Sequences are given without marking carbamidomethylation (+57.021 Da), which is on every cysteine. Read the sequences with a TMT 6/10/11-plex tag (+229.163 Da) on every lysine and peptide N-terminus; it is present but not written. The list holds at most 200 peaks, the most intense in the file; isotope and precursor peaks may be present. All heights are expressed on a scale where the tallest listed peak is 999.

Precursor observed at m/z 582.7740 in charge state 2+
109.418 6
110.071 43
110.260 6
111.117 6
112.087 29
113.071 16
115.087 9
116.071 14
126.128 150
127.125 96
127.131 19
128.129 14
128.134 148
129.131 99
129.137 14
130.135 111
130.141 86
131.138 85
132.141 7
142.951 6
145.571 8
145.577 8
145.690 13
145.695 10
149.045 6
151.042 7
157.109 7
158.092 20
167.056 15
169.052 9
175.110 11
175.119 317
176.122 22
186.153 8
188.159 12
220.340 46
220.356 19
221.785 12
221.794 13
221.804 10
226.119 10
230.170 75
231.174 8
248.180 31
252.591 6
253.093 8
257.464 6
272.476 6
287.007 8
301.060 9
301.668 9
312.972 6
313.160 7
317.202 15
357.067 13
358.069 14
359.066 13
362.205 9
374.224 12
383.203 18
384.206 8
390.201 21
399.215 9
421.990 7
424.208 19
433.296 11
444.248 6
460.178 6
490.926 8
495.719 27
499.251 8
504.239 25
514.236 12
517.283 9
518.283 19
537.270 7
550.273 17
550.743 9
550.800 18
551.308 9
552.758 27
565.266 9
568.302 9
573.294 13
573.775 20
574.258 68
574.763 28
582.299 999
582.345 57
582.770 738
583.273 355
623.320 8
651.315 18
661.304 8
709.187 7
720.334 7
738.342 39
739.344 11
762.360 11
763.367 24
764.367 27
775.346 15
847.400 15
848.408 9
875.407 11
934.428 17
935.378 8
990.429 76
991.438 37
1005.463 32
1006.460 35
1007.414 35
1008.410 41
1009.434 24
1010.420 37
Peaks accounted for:
175.12  y1
514.24  y4
661.30  y5
775.35  y6
390.20  b1
504.24  b2
651.32  b3
738.34  b4
875.41  b5
990.43  b6
495.72  b6++
157.11  y1-H2O
158.09  y1-NH3
720.33  b4-H2O
362.21  a1
623.32  a3
574.26  precursor-NH3++
582.77  precursor++
253.09  int HD
110.07  imm H
112.09  imm R-NH3
230.17  cleaved tag
126.13  tag reporter
127.13  tag reporter
127.13  tag reporter
128.13  tag reporter
128.13  tag reporter
129.13  tag reporter
129.14  tag reporter
130.14  tag reporter
130.14  tag reporter
131.14  tag reporter
132.14  tag reporter M+1
176.12  y1 M+1
231.17  cleaved tag M+1
574.76  precursor-NH3++ M+1
583.27  precursor++ M+1
739.34  b4 M+1
991.44  b6 M+1
Assignment: CNFSHDR - 0.98
Elemental formula: C45[13C]4H74N15[15N]O15S | Calculated mass: 1163.5345 Da | Precursor mass error: -0.9 ppm | Explained intensity: 58% | Bond coverage: 6 of 6 | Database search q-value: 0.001 | Measured neutral mass: 1163.533 Da | Order not shown by the fragments: none

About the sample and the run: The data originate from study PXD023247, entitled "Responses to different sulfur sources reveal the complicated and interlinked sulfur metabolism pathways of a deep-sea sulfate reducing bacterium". The material is from Oceanidesulfovibrio marinus. Sample conditions: run type: fraction series; strain: CS1; material: cells. Digestion of the proteins employed trypsin. Spectra were recorded on Q Exactive Plus using HCD fragmentation.